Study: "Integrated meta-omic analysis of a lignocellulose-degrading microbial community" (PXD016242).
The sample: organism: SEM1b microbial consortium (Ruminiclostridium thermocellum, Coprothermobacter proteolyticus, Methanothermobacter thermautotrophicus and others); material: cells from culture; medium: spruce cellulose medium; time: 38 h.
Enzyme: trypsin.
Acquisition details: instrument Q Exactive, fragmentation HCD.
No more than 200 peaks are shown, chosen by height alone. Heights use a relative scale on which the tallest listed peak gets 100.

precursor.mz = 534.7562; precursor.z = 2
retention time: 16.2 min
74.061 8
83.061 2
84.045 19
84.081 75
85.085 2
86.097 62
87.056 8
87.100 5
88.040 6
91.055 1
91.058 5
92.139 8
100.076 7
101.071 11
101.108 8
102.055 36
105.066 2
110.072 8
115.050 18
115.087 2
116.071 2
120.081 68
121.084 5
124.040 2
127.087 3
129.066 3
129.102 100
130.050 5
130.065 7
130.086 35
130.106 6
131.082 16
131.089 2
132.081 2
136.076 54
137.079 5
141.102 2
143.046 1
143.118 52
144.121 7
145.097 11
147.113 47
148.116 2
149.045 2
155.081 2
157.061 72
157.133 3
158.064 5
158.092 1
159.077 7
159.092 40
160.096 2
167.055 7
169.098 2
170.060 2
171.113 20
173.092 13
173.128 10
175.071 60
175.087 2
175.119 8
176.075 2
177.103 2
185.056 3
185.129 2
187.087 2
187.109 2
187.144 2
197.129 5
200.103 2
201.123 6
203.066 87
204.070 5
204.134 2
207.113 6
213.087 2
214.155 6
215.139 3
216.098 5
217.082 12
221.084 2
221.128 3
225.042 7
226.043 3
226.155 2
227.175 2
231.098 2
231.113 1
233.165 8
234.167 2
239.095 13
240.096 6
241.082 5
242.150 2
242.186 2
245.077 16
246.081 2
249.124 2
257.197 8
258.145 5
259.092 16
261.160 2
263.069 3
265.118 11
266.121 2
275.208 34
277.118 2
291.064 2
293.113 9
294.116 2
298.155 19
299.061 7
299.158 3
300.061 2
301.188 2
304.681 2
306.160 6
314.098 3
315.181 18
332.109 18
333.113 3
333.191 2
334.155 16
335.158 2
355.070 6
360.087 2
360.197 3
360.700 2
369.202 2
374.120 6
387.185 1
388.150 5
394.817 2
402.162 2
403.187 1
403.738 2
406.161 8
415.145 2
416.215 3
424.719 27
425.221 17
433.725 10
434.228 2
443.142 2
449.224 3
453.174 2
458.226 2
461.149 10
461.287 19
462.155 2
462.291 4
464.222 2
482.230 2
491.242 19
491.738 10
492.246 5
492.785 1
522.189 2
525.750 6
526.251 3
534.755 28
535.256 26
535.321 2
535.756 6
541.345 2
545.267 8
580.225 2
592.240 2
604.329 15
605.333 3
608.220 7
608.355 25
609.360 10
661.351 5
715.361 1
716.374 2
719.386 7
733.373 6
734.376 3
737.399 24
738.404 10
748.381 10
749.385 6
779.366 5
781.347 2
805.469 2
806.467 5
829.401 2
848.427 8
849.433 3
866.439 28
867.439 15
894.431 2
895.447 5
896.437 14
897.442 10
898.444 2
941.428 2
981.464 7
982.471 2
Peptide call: SDEEFWKK - secure, 99%
Modifications: none; Molecular formula: C49H69N11O16; Theoretical neutral mass: 1067.4924 Da; Error: +5.1 ppm; Cleavages seen: 7 of 7; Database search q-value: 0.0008; Organism: Acetivibrio thermocellus; Specificity: one end was not made by the enzyme
Assignments: imm E-H2O (84.045), imm K-NH3 (84.081), imm K-NH3 isotope (85.085), imm D (88.040), imm K (101.108), imm E (102.055), imm F (120.081), imm F isotope (121.084), y1-H2O+ (129.102), y1-NH3+ (130.086), y1-NH3+ isotope (131.089), y1+ (147.113), y1+ isotope (148.116), imm W (159.092), imm W isotope (160.096), a2+ (175.071), a2+ isotope (176.075), b2-H2O+ (185.056), b2+ (203.066), b2+ isotope (204.070), y2-H2O+ (257.197), y2+ (275.208), y4++ (304.681), b3-H2O+ (314.098), b3+ (332.109), b3+ isotope (333.113), y5-H2O++ (360.197), y5-H2O++ isotope (360.700), y5++ (369.202), int. DEE (374.120), int. EEF-H2O (388.150), int. EEF (406.161), y6-H2O++ (424.719), y6-H2O++ isotope (425.221), y6++ (433.725), y6++ isotope (434.228), b4-H2O+ (443.142), b4+ (461.149), y3+ (461.287), b4+ isotope (462.155), y3+ isotope (462.291), y7-H2O++ (482.230), y7++ (491.242), precursor-H2O++ (525.750), precursor-H2O++ isotope (526.251), precursor++ (534.755), precursor++ isotope (535.256), precursor++ 2nd isotope (535.756), a5+ (580.225), int. EEFW (592.240), b5+ (608.220), y4+ (608.355), y4+ isotope (609.360), y5-H2O+ (719.386), y5+ (737.399), y5+ isotope (738.404), y6-H2O+ (848.427), y6-H2O+ isotope (849.433), y6+ (866.439), y6+ isotope (867.439), y7+ (981.464), y7+ isotope (982.471)